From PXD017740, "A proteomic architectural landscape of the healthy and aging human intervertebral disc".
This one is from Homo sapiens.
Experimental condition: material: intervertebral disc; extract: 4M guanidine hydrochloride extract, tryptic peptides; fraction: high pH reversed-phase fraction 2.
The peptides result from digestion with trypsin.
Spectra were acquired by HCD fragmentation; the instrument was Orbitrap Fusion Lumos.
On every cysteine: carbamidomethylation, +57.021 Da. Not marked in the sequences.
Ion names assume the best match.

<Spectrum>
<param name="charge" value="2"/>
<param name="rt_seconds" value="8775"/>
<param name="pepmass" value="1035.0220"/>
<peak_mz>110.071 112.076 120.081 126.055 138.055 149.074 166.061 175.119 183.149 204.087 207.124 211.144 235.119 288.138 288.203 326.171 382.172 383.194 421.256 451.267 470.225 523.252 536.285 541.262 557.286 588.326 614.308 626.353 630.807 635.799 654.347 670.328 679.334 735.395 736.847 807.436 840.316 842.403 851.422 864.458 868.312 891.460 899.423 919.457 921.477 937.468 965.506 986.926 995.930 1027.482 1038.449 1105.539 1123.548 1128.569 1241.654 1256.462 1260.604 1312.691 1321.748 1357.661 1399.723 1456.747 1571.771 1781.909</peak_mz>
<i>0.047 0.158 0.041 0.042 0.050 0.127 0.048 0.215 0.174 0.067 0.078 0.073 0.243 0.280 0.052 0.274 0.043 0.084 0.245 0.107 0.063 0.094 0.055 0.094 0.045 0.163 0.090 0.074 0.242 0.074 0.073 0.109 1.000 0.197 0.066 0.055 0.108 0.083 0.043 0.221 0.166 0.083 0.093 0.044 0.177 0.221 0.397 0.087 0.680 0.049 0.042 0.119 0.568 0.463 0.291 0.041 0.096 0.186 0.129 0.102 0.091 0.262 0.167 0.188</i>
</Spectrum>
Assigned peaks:
y10	1128.569
y9	965.506
y11	1241.654
b2	288.138
internal PLD	326.171
y14	1456.747
y3	421.256
y8	864.458
y1	175.119
y17	1781.909
y12	1312.691
y15	1571.771
b6	670.328
internal PLDGSA	541.262
y13	1399.723
internal PLDG	383.194
y17++	891.460
internal PLDGS	470.225
y4	536.285
y7	807.436
imm(F)	120.081
Peptide: MK(fo)PLDGSALYTGSALDFVR
P(correct): 0.75
Competing matches: (fo)-MKPLDGSALYTGSALDFVR (confidence 0.10)
Measured neutral mass: 2068.029 Da